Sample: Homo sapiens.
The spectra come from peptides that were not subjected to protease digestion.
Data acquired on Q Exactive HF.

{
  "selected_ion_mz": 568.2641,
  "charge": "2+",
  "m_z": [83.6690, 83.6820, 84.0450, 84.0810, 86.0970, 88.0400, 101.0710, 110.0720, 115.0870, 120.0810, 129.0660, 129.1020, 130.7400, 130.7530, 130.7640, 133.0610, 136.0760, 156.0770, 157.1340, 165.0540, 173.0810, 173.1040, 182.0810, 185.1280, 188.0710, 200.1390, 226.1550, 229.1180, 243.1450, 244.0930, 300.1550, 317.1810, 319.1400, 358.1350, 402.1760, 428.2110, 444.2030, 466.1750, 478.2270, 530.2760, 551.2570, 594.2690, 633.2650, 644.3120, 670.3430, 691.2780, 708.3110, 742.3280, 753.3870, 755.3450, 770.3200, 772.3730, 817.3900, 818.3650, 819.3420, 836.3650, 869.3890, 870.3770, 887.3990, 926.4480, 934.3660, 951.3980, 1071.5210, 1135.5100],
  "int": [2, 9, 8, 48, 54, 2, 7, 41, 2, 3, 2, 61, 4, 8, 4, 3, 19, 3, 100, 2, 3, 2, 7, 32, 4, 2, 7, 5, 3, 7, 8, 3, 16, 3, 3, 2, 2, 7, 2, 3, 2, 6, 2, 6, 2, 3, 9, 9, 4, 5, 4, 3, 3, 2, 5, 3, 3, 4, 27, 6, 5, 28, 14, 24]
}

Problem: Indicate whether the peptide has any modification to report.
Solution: Yes. To be listed: oxidation on M7.

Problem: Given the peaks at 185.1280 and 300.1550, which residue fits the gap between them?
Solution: A residue mass of 115.0269, that of aspartate (D), matches the observed gap of 115.0270.

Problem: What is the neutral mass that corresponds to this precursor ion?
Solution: 1134.514 Da, which is the difference m/z − 1.00728 multiplied by 2.

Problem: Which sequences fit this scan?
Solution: ALDQNKM[Oxidation]HY
Match confidence: confident

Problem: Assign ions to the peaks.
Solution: 84.0450 is immonium Q-NH3 | 84.0810 is immonium K-NH3 | 86.0970 is immonium L/I | 88.0400 is immonium D | 101.0710 is immonium Q | 110.0720 is immonium H | 136.0760 is immonium Y | 157.1340 is a2 | 182.0810 is y1 | 185.1280 is b2 | 229.1180 is internal LD | 243.1450 is internal NK | 244.0930 is internal DQ | 300.1550 is b3 | 319.1400 is y2 | 358.1350 is internal DQN | 402.1760 is y3-CH4SO | 428.2110 is b4 | 466.1750 is y3 | 594.2690 is y4 | 644.3120 is y5-CH4SO | 708.3110 is y5 | 753.3870 is b7-CH4SO | 772.3730 is y6-CH4SO | 817.3900 is b7 | 819.3420 is y6-NH3 | 836.3650 is y6 | 887.3990 is y7-CH4SO | 934.3660 is y7-NH3 | 951.3980 is y7

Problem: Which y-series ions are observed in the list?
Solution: y1, y2, y3, y4, y5, y6 and y7.